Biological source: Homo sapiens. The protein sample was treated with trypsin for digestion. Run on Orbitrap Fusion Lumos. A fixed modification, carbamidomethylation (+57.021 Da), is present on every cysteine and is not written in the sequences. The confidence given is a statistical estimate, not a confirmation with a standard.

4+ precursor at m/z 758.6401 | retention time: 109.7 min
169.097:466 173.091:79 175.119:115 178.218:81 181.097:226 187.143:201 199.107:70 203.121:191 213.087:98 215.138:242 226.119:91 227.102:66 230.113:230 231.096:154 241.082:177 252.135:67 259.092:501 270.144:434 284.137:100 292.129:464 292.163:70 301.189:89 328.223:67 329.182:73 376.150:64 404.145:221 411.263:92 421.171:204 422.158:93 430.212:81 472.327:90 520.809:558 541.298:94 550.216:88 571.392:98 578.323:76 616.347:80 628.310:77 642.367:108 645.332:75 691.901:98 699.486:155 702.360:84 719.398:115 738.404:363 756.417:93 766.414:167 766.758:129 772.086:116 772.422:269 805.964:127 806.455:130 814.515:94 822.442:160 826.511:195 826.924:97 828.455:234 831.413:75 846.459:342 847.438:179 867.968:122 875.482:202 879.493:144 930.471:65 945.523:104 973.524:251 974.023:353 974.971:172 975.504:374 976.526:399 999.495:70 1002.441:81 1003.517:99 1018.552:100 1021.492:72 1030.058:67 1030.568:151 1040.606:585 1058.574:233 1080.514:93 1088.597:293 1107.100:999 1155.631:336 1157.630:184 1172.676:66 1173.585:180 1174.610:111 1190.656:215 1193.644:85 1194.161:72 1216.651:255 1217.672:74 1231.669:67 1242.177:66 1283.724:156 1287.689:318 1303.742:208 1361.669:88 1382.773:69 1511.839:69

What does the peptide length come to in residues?
The peptide is 27 residues long.

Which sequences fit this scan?
EEYQPATPGLGMFVEVKDPEDKVILAR
Match probability: 0.99

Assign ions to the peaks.
y20(2+): 1107.10
y9: 1040.61
y9(2+): 520.81
b2: 259.09
PAT internal: 270.14
y20(3+): 738.40
y17(2+) isotope: 974.02
y10: 1155.63
y21(3+) isotope: 772.42
y17(2+): 973.52
y19(2+): 1058.57
b3-18: 404.15
EYQ internal: 421.17
y21(2+): 1157.63
b2-18: 241.08
y11: 1283.72
y6: 699.49
a2: 231.10
y18(2+) isotope: 1030.57
y15(2+): 879.49
y14(2+): 805.96
y21(3+): 772.09
y1: 175.12
y11(2+): 642.37
y5: 571.39
y12(2+): 691.90
y7: 814.52
y13(2+): 756.42
b3: 422.16
y4: 472.33
b4: 550.22
y10(2+): 578.32
y13: 1511.84
PAT-18 internal: 252.14
y18(2+): 1030.06
Probably co-isolated: TILTLTGVSTLGDVK (2+), giving b2 215.14, b3 328.22, y9 875.48, y10 976.53, y12 1190.66, y13 1303.74